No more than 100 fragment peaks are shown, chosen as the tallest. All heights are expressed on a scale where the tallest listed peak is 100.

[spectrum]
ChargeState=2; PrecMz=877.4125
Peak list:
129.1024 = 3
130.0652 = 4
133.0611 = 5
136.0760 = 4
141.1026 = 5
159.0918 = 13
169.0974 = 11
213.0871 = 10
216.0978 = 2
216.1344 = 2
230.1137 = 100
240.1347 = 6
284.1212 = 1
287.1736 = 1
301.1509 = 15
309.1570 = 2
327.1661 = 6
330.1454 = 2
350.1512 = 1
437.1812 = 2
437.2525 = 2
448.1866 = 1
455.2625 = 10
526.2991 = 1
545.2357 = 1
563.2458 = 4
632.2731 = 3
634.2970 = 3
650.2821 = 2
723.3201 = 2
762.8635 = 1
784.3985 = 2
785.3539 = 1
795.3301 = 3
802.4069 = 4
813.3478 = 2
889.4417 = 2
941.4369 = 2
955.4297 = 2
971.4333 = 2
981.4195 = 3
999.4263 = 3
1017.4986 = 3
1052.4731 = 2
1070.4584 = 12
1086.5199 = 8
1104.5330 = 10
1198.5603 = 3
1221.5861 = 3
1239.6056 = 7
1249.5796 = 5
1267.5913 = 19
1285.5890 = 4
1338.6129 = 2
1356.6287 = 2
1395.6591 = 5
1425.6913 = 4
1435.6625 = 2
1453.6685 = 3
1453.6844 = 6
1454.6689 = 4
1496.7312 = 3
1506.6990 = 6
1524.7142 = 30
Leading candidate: PAASKPSYSQSYWAPN (near certain)
Formula: C80H112N20O25
Calculated mass: 1752.8107 Da
Precursor error: -0.2 ppm
Intensity explained: 79%
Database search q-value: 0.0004
Order not fixed by the main ion series: P1-A2, P6-Y8
Fragment assignments: 133.0611 [y1]; 230.1137 [y2]; 301.1509 [y3]; 169.0974 [b2]; 240.1347 [b3]; 327.1661 [b4]; 455.2625 [b5]; 802.4069 [b8]; 889.4417 [b9]; 1017.4986 [b10]; 1104.5330 [b11]; 1267.5913 [b12]; 634.2970 [b12++]; 1453.6685 [b13]; 1524.7142 [b14]; 762.8635 [b14++]; 213.0871 [y2-NH3]; 284.1212 [y3-NH3]; 309.1570 [b4-H2O]; 437.2525 [b5-H2O]; 784.3985 [b8-H2O]; 1086.5199 [b11-H2O]; 1249.5796 [b12-H2O]; 1435.6625 [b13-H2O]; 1506.6990 [b14-H2O]; 141.1026 [a2]; 1239.6056 [a12]; 216.0978 [internal SQ]; 216.1344 [internal SK]; 287.1736 [internal ASK]; 350.1512 [internal YW]; 437.1812 [internal SYW]; 563.2458 [internal PSYSQ]; 650.2821 [internal PSYSQS]; 136.0760 [Imm-Y]; 159.0918 [Imm-W]; 1454.6689 [b13 13C]

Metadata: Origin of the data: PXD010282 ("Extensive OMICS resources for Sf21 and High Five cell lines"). Organisms in this study: Spodoptera frugiperda and Trichoplusia ni. The sample: strain: High Five; material: cells; extract: tryptic peptides, high pH reversed-phase prefractionated; method: MaxQuant Andromeda peak list, HCD FTMS. Digest: trypsin. Multiply charged fragments may be listed at their singly charged m/z, since the data were charge-deconvoluted.